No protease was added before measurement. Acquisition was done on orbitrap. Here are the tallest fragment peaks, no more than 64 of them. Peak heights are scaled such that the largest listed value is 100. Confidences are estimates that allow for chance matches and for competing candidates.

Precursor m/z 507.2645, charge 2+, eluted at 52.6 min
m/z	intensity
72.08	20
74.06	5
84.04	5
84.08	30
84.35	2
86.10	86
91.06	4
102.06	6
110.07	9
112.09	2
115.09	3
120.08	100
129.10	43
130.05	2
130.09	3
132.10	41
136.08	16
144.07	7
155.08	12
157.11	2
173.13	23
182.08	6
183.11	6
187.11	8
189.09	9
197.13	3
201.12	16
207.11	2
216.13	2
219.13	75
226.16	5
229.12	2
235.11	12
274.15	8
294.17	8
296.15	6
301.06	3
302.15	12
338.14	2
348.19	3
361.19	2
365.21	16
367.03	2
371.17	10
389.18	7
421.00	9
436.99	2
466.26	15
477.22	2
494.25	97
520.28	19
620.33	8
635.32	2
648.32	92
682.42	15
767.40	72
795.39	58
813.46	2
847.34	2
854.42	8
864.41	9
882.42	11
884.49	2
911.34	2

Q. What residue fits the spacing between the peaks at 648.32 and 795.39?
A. Gap: 147.07 | Match: phenylalanine (F) | Residue mass: 147.07

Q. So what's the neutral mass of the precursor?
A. 1012.514 Da = 2 × (m/z − 1.00728).

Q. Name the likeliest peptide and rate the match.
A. RHAEPGFSL
Certainty: 99%

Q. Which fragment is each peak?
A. 132.10 (y1); 219.13 (y2); 520.28 (y5); 294.17 (b2); 365.21 (b3); 494.25 (b4); 296.15 (b5++); 648.32 (b6); 795.39 (b7); 882.42 (b8); 201.12 (y2-H2O); 864.41 (b8-H2O); 466.26 (a4); 620.33 (a6); 767.40 (a7); 155.08 (PG internal); 207.11 (FS-CO internal); 235.11 (FS internal); 302.15 (PGF internal); 389.18 (PGFS internal); 84.04 (imm E-H2O); 86.10 (imm L/I); 102.06 (imm E); 110.07 (imm H); 112.09 (imm R-NH3); 120.08 (imm F)

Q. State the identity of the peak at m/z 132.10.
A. What appears at m/z 132.10 is y1, namely the last residue (L), charge 1+.

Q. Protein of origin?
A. Membrane-associated tyrosine- and threonine-specific cdc2-inhibitory kinase (PKMYT1, Q99640), residues 33 to 41.